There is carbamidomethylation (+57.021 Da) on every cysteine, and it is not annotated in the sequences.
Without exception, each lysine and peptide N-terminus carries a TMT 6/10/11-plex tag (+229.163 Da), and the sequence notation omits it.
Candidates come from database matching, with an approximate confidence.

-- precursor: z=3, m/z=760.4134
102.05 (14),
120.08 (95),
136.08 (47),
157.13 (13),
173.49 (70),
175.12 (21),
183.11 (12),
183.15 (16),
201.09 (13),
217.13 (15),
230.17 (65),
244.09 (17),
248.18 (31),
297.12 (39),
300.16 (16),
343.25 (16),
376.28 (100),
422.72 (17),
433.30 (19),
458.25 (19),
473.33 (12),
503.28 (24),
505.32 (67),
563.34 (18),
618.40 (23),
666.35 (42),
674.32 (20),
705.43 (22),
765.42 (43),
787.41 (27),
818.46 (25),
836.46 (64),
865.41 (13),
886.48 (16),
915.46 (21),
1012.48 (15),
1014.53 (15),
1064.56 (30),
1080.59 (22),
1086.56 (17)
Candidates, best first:
1. YLGVSSPFLAEVLSEPWR - 98%
Mods: only the fixed ones | Theoretical neutral mass: 2278.2201 Da | Error: -0.7 ppm | Intensity explained: 35% | Bond coverage: 8 of 17 | Neutral mass: 2278.218 Da
Identified fragments: [(120.08, "imm. F"), (230.17, "whole tag"), (136.08, "imm. Y"), (787.41, "y6"), (818.46, "b6-H2O"), (1080.59, "b8"), (175.12, "y1"), (674.32, "y5"), (458.25, "y3"), (563.34, "b3"), (1086.56, "y9"), (886.48, "y7"), (300.16, "int AEV"), (102.05, "imm. E")]

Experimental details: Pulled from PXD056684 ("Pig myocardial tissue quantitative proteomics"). Sample species: Sus scrofa domesticus. Sample conditions: strain: Large White; material: myocardial tissue. Protein digestion was performed with trypsin. Instrument: Orbitrap Fusion (fragmentation by HCD).